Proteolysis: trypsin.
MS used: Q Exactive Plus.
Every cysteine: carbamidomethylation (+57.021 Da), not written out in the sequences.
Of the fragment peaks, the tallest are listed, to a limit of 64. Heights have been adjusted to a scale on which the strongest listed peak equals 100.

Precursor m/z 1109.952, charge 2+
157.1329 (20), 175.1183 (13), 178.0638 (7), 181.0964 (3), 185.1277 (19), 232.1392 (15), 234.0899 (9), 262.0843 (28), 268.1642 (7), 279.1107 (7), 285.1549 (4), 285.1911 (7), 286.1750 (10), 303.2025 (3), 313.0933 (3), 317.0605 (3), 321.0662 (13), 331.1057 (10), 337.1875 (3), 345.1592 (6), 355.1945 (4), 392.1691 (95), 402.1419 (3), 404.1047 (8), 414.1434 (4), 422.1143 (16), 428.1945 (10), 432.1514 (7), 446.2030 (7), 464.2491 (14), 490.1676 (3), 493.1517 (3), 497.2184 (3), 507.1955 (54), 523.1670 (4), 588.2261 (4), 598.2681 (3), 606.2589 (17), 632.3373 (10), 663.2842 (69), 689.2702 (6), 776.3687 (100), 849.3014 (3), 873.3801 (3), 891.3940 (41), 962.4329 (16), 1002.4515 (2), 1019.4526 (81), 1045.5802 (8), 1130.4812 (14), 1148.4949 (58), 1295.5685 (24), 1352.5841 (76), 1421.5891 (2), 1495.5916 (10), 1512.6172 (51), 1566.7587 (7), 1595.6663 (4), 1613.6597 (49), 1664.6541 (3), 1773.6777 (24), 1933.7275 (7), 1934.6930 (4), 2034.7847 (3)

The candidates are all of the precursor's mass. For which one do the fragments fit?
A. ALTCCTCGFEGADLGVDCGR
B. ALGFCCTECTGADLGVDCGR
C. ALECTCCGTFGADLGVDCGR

A fits best.

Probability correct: 99%
Ion assignments:
  157.1329 a2
  175.1183 y1
  185.1277 b2
  232.1392 y2
  234.0899 internal TC-CO
  262.0843 internal TC
  268.1642 b3-H2O
  286.1750 b3
  321.0662 internal CC
  392.1691 y3
  404.1047 internal TCC-H2O
  422.1143 internal TCC
  428.1945 b4-H2O
  432.1514 internal GVDC
  446.2030 b4
  490.1676 y4-NH3
  507.1955 y4
  588.2261 b5-H2O
  606.2589 y5
  663.2842 y6
  689.2702 b6-H2O
  776.3687 y7
  849.3014 b7-H2O
  873.3801 y8-H2O
  891.3940 y8
  962.4329 y9
  1019.4526 y10
  1130.4812 y11-H2O
  1148.4949 y11
  1295.5685 y12
  1352.5841 y13
  1495.5916 y14-NH3
  1512.6172 y14
  1773.6777 y16
  1933.7275 y17
  2034.7847 y18